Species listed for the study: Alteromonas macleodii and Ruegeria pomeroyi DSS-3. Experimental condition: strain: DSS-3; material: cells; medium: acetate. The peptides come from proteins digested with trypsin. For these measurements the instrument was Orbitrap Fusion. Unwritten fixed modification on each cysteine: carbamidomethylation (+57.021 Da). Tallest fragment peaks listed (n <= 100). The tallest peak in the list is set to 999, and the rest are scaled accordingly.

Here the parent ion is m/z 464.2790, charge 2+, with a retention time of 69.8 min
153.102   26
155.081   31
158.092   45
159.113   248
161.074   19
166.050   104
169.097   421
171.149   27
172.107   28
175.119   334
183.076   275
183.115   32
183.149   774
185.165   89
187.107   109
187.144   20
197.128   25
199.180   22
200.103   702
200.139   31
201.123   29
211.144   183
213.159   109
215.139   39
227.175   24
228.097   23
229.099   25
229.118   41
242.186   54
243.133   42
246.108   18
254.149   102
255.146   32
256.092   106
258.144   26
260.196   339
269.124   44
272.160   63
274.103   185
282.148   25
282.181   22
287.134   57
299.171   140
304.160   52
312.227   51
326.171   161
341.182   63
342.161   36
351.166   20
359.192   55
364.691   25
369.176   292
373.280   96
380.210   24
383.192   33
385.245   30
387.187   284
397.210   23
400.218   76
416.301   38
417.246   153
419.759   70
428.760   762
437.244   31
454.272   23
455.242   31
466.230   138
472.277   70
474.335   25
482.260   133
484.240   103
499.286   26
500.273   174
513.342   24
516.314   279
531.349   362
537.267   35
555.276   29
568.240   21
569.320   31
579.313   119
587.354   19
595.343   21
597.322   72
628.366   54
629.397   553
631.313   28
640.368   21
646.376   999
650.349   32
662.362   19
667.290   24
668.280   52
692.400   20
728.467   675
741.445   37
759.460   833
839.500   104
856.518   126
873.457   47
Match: APIDGTILK [99%]
Elemental formula: C42H74N10O13
Matched intensity: 43%
Backbone bonds with an ion: 6 of 8
Source protein: Efflux transporter, RND family, MFP subunit (SPO1497, Q5LTB7)
Position in protein: 221-229
Observed mass: 926.543 Da
Stretches of unproven order: G5-T6, L8-K9
Annotation:
| m/z | ion |
|---|---|
| 260.196 | y2 +LK |
| 373.280 | y3 +I |
| 531.349 | y5 +GT |
| 646.376 | y6 +D |
| 759.460 | y7 +I |
| 856.518 | y8 +P |
| 428.760 | y8 2+ |
| 169.097 | b2 +AP |
| 282.181 | b3 +I |
| 397.210 | b4 +D |
| 555.276 | b6 +GT |
| 242.186 | y2-H2O |
| 513.342 | y5-H2O |
| 628.366 | y6-H2O |
| 741.445 | y7-H2O |
| 419.759 | y8-H2O 2+ |
| 537.267 | b6-H2O |
| 650.349 | b7-H2O |
| 254.149 | int. GTI-H2O |
| 256.092 | int. DGT-H2O |
| 272.160 | int. GTI |
| 274.103 | int. DGT |
| 326.171 | int. PID |
| 383.192 | int. PIDG |
| 385.245 | int. GTIL |
| 387.187 | int. IDGT |
| 484.240 | int. PIDGT |
| 597.322 | int. PIDGTI |
Probably mixed in: SVAAGMNPMDLKR, charge 3, m/z 463.90; its peaks: y1 175.119, b2 187.107, b3 258.144, y3 416.301, y5 662.362, y7 873.457